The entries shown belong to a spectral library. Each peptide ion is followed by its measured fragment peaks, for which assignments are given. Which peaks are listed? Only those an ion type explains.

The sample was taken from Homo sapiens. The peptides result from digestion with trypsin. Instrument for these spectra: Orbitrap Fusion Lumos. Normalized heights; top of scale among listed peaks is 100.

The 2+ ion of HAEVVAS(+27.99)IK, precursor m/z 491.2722
110.071  100 (imm H)
129.102  56 (y1-H2O)
130.086  27 (y1-NH3)
147.113  55 (y1)
181.108  30 (a2)
201.087  5 (internal-AE)
209.103  78 (b2)
260.196  10 (y2)
300.155  6 (internal-AEV)
304.163  6 (b6 2+)
320.135  15 (b3-H2O)
338.146  14 (b3)
357.212  6 (y3-H2O)
375.223  7 (y3)
399.223  5 (internal-AEVV)
437.214  30 (b4)
446.260  12 (y4)
482.266  10 (prec-H2O 2+)
536.283  29 (b5)
545.331  12 (y5)
607.319  17 (b6)
644.398  13 (y6)
722.344  9 (b7)
773.439  54 (y7)
844.477  60 (y8)
Confidence in the match: 90%